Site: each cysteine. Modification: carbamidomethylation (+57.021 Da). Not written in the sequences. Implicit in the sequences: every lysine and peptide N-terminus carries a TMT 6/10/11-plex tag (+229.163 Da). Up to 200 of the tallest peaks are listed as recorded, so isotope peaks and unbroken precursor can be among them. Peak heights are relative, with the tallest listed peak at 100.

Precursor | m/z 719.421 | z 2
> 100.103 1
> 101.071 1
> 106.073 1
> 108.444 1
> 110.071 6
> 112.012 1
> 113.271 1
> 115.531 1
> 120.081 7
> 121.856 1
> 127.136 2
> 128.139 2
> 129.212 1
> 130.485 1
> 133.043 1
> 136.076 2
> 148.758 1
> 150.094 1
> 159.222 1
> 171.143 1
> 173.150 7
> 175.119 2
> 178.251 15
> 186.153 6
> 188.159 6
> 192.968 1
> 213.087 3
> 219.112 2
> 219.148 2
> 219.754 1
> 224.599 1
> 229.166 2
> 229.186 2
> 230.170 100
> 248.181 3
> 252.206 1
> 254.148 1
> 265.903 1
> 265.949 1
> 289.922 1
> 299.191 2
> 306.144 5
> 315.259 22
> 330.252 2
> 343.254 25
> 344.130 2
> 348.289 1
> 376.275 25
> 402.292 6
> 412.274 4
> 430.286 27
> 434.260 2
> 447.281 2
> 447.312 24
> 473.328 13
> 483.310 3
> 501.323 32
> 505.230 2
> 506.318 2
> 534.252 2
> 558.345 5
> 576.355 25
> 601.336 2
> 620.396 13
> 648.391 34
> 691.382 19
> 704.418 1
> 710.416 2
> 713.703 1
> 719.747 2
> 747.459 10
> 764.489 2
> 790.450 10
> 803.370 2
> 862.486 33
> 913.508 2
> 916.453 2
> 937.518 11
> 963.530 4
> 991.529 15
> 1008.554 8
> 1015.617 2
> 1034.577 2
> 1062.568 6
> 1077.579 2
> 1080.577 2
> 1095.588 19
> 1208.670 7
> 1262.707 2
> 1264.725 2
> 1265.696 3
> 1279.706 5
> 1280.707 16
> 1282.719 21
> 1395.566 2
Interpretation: LSAFVDEAK (prob. 0.99)
PTMs: only the fixed ones; Calculated mass: 1436.8281 Da; Explained intensity: 75%; Bonds covered: 8 of 8; From protein: APOBEC1 complementation factor (A1CF, Q9NQ94); Residues: 503-511; Organism: Homo sapiens
Peak labels: 230.17 = intact tag, 648.39 = b4+, 862.49 = b6+, 501.32 = b3+, 430.29 = b2+, 576.36 = y3+, 376.28 = y1+, 343.25 = b1+, 447.31 = y2+, 315.26 = a1+, 1095.59 = y8+, 691.38 = y4+, 991.53 = b7+, 620.40 = a4+, 473.33 = a3+, 937.52 = y6+, 790.45 = y5+, 747.46 = b5+, 1008.55 = y7+, 120.08 = immonium F, 402.29 = a2+, 1062.57 = b8+, 558.35 = y3-H2O+, 306.14 = SAF internal, 963.53 = a7+, 412.27 = b2-H2O+, 483.31 = b3-H2O+, 127.14 = reporter, 1077.58 = y8-H2O+, 710.42 = parent-H2O++, 128.14 = reporter, 1034.58 = a8+, 219.11 = AF internal

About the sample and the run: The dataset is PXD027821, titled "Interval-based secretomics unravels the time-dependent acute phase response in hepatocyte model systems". Sample from Homo sapiens. Secretomes dried, processed by SP3, digested with trypsin/LysC, TMT-labelled, pooled, high-pH reversed-phase fractionated into 8 fractions; nanoLC C18 50 cm, DDA on Q Exactive Plus or Orbitrap Fusion Lumos. Sample details: material: secretome (cell culture supernatant). Protein cleavage by trypsin.